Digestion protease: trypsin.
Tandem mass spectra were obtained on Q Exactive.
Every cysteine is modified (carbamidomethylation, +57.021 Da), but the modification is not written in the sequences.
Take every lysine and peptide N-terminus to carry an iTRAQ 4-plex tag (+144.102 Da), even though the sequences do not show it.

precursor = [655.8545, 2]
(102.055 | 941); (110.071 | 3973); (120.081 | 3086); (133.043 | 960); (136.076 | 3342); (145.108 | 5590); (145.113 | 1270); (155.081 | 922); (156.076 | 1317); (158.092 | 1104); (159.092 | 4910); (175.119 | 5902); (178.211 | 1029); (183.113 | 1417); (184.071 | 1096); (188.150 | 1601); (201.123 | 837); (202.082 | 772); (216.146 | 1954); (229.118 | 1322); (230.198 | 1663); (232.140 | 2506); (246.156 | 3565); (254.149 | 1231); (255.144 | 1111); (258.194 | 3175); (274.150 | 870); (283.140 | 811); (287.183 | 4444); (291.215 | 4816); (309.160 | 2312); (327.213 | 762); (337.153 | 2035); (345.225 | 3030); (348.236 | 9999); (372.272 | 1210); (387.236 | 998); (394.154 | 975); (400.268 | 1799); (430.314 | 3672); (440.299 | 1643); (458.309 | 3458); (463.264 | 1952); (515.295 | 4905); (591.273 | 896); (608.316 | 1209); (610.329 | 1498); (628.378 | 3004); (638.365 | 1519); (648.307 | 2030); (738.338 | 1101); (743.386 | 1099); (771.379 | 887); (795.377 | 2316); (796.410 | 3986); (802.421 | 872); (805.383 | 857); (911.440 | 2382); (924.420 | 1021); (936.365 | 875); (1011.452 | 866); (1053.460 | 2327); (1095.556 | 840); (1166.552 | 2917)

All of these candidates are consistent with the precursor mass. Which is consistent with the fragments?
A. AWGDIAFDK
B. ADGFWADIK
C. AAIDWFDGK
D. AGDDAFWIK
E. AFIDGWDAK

AAIDWFDGK, candidate C. The counts of b and y ions that match are 3 for A, 3 for B, 11 for C, 3 for D and 3 for E.

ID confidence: 99%
Assignments: {"immonium F": 120.08, "cleaved tag": 145.11, "immonium W": 159.09, "a1": 188.15, "b1": 216.15, "b2": 287.18, "y1": 291.22, "y2": 348.24, "a3": 372.27, "b3": 400.27, "y3": 463.26, "b4": 515.30, "y4": 610.33, "y5": 796.41, "y6": 911.44, "y8": 1095.56}